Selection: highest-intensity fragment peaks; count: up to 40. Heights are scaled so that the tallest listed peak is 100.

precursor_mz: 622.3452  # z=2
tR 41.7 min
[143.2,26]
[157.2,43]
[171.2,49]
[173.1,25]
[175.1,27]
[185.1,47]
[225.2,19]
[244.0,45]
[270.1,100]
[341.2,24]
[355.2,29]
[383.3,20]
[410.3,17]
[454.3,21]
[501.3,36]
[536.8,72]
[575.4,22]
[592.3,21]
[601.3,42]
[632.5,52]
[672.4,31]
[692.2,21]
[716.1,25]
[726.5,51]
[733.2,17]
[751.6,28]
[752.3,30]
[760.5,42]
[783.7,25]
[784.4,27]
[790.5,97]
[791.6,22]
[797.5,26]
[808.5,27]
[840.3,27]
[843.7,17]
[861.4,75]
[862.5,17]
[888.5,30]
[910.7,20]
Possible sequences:
1. AVVLAGTGPVGM(+15.99)R: 99%
Chemical formula: C53H94N16O16S
Monoisotopic mass: 1242.6754 Da
Bonds covered: 8 of 12
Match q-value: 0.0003
Annotated peaks:
mz,ion
143.2,a2
157.2,y1-H2O
171.2,b2
175.1,y1
270.1,b3
355.2,a4
383.3,b4
454.3,b5
575.4,y5
632.5,y6
733.2,y7
790.5,y8
791.6,y8 isotope
861.4,y9
862.5,y9 isotope

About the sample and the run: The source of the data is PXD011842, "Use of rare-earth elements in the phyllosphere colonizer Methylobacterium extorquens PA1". Sample: Methylorubrum extorquens PA1. The sample: strain: PA1; material: bacterial cells. Cleavage enzyme: trypsin. Measured on Orbitrap Fusion (HCD). Fragments were measured at unit resolution, so match them within 0.5 m/z.